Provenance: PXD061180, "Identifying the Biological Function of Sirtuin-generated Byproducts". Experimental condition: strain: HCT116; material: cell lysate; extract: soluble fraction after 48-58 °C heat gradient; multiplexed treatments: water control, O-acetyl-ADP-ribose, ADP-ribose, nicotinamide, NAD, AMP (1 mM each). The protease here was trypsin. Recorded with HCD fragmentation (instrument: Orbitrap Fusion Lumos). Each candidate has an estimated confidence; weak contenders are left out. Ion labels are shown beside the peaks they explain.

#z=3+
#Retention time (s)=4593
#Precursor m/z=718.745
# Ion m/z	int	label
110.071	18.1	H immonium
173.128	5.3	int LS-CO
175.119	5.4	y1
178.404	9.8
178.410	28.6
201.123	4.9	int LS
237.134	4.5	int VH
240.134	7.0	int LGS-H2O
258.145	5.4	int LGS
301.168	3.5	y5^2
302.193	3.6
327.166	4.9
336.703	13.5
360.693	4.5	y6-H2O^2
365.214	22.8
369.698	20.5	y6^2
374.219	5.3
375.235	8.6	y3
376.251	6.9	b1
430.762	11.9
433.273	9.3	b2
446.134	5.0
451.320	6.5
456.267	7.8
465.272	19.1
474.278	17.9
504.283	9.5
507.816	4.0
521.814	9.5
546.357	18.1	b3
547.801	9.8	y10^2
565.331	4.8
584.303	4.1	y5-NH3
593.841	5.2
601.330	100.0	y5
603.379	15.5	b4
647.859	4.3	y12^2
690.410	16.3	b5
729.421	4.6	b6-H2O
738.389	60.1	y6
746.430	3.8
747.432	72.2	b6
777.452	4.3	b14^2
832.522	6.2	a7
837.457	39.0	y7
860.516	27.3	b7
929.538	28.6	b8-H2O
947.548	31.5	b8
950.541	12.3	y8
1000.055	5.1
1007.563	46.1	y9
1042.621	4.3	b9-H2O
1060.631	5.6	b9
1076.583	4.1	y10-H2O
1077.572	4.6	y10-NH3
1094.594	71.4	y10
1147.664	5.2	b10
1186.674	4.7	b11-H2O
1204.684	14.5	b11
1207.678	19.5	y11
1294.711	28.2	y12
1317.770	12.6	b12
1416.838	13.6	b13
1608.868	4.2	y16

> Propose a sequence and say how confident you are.
  [TMTpro]-AGLGSGLSLSGLVHPELSR: almost certain, 99%

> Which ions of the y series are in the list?
y1, y3, y5, y6, y7, y8, y9, y10, y11, y12 and y16.